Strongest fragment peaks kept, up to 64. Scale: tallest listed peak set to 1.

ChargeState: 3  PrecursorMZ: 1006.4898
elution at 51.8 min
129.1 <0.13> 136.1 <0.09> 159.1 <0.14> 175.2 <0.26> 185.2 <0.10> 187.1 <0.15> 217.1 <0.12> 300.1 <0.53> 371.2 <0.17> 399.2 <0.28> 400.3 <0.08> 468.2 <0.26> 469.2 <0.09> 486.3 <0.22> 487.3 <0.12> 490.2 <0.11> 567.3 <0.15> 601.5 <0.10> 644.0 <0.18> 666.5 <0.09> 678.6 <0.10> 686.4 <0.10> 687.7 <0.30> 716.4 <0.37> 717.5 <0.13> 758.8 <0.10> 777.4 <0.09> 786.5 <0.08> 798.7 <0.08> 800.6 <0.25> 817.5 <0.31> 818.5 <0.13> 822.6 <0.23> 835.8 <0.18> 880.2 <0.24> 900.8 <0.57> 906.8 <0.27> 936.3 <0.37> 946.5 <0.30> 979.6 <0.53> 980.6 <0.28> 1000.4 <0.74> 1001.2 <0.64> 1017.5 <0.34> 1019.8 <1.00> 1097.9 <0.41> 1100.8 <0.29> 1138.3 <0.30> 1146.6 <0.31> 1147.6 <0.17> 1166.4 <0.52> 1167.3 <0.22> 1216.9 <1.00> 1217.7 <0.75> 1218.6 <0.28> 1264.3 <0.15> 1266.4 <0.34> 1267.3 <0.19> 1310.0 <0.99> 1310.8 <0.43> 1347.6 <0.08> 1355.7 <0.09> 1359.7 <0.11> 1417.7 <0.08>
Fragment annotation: 175.2 y1, 490.2 y4, 716.4 y6, 817.5 y7, 946.5 y8, 1017.5 y9, 1146.6 y10, 1417.7 y13, 822.6 y15²⁺, 1019.8 y19²⁺, 1097.9 y20²⁺, 1166.4 y21²⁺, 1216.9 y22²⁺, 1266.4 y23²⁺, 1310.0 y24²⁺, 906.8 y25³⁺, 936.3 b18²⁺, 371.2 y3-H2O, 1355.7 b26-H2O²⁺, 900.8 b17²⁺ or y25-H2O³⁺, 717.5 y6 M+1, 818.5 y7 M+1, 1147.6 y10 M+1
Candidate peptides:
1) [Carbamyl]-AADVSVTHRPPLSPEAEAEAETPETVDR, 0.40
Measured neutral mass: 3016.448 Da

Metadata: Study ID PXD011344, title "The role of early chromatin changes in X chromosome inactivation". The sample was sourced from Mus musculus. The sample: strain: TX1072 female embryonic stem cell line or derived clone; material: embryonic stem cell nuclear extract; extract: anti-FLAG immunoprecipitation, on-bead digest. Enzymatic digestion was performed using trypsin. Acquired on Orbitrap Fusion with HCD. Low-resolution MS/MS; allow 0.5 m/z on fragment masses.